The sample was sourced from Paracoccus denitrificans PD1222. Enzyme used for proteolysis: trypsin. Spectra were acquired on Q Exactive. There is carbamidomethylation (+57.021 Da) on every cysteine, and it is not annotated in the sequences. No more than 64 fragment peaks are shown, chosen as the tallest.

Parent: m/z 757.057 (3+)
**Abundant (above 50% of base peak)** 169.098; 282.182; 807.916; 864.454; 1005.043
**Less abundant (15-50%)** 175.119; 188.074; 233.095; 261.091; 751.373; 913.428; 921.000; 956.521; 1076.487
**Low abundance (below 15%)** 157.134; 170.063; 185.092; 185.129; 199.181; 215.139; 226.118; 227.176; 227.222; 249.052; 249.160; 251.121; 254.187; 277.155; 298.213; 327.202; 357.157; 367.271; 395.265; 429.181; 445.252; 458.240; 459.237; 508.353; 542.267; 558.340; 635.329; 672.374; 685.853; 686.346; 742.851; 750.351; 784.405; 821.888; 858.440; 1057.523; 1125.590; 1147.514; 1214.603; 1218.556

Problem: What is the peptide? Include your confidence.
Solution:
* MEPAIILMRPQMGENIGAAAR: confident, 99%

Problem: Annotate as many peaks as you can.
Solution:
- internal PA, 169.098
- y16(2+), 864.454
- y15(2+), 807.916
- internal PAI, 282.182
- y19(2+), 1005.043
- y17(2+), 921.000
- a2, 233.095
- y18(2+), 956.521
- b2, 261.091
- y14(2+), 751.373
- y1, 175.119
- y5, 445.252
- y12, 1214.603
- internal AI, 185.129
- internal II-CO, 199.181
- internal PAII, 395.265
- y13(2+), 685.853
- internal AI-CO, 157.134
- y7, 672.374
- b5, 542.267
- internal AII, 298.213
- b4, 429.181
- internal PAIIL, 508.353
- internal PQ, 226.118
- internal II, 227.176
- y9, 858.440
- y6, 558.340
- internal PQM, 357.157